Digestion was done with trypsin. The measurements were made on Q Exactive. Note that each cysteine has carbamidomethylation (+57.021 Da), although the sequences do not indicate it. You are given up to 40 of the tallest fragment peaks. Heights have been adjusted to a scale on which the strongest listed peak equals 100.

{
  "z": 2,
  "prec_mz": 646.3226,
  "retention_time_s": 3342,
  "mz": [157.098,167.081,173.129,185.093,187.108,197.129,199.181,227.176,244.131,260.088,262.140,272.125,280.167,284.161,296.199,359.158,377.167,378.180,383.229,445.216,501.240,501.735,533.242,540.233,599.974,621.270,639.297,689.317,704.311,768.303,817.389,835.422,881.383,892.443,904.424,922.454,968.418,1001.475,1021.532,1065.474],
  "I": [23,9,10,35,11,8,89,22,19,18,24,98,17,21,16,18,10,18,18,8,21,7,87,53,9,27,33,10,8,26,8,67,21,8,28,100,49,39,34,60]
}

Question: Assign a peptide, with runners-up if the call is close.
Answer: {"ILPSLM[+15.9949]NECAK": "very strong, 99%"}

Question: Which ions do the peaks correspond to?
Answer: 378.18 y3, 621.27 y5, 768.30 y6, 881.38 y7, 968.42 y8, 1065.47 y9, 533.24 y9²⁺, 227.18 b2, 817.39 y7-CH4SO, 904.42 y8-CH4SO, 1001.48 y9-CH4SO, 501.24 y9-CH4SO²⁺, 199.18 a2, 445.22 internal PSLM[+15.9949]
Probable second peptide in the scan: GDVVSPVVYDDK, 2+, precursor 646.82. Ions: 262.14 y2, 272.13 b3, 377.17 y3, 540.23 y4, 639.30 y5, 835.42 y7, 922.45 y8